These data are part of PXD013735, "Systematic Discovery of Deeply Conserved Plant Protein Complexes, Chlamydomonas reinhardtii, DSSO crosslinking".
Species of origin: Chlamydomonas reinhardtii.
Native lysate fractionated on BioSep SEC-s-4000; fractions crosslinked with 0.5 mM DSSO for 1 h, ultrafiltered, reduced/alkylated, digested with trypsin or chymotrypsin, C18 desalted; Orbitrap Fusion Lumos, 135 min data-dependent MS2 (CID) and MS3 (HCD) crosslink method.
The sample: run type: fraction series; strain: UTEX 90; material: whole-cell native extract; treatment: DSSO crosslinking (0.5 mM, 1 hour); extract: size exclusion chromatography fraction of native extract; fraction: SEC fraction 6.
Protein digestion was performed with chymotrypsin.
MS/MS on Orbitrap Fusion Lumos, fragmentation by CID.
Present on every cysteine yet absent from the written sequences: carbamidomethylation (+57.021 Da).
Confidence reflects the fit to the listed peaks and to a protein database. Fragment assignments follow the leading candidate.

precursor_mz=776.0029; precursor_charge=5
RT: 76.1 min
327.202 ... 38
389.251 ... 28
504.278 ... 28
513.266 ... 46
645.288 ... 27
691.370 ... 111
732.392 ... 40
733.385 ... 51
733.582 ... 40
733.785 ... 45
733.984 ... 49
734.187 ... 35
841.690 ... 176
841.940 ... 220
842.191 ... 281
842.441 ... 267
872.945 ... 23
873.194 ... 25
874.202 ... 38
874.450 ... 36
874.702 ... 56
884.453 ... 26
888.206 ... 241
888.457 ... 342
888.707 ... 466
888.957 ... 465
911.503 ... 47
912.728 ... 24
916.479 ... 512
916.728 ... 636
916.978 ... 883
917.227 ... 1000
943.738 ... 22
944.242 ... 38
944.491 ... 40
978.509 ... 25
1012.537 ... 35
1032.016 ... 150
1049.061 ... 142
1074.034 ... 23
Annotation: 691.370 b7-H2O; 733.385 y33^5; 733.984 y33^5 iso3; 911.503 y16++; 513.266 b5; 733.785 y33^5 iso2; 732.392 y6; 733.582 y33^5 iso1; 327.202 b3; 504.278 y4; 389.251 y3
Hits: {"NVLGEPVDNM[Oxidation]GNVKVEETLPIHRTAPAFVDLDTRL": "60%", "something else": "40%"}